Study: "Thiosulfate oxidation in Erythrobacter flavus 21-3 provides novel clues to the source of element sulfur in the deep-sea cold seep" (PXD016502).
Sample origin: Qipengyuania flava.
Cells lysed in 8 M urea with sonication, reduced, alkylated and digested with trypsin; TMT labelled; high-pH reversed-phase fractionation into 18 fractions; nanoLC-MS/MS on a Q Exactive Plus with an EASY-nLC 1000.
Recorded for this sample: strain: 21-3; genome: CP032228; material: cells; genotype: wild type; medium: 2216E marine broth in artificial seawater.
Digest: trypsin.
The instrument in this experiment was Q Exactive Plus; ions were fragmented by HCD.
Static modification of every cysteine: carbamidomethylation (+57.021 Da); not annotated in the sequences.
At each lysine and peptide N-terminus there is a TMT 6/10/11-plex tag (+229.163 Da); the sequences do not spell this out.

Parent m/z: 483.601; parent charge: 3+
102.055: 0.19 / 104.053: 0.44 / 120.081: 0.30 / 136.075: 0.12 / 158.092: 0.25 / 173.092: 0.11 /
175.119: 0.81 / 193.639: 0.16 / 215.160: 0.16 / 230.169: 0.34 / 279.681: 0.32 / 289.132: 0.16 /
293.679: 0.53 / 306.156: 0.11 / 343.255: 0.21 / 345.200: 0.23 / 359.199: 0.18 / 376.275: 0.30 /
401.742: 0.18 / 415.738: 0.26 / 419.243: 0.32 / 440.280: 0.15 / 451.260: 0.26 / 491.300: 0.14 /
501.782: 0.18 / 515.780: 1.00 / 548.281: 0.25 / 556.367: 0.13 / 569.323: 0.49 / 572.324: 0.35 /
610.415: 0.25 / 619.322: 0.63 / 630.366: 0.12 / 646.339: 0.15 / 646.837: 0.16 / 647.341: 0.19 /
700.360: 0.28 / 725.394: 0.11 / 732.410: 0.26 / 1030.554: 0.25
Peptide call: RAEMLAELMR
Chance of being right: 99%
Not ruled out: none close
Modifications: only the fixed ones
Intensity explained: 70%
Backbone bonds with an ion: 8 of 9
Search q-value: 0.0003
Observed mass: 1447.781 Da
Order not fixed by the main ion series: A2-E3
Peak identities:
- b7 2+, 515.780
- y1, 175.119
- y5, 619.322
- b3 2+, 293.679
- b3-NH3, 569.323
- immonium M, 104.053
- b8 2+, 572.324
- cleaved tag, 230.169
- y3, 419.243
- b4-NH3, 700.360
- y6, 732.410
- b6 2+, 451.260
- b5 2+, 415.738
- b7, 1030.554
- y1-NH3, 158.092
- y4, 548.281
- immonium E, 102.055
- b4 2+, 359.199
- y2-NH3, 289.132
- b1 2+, 193.639
- b2-NH3, 440.280
- y2, 306.156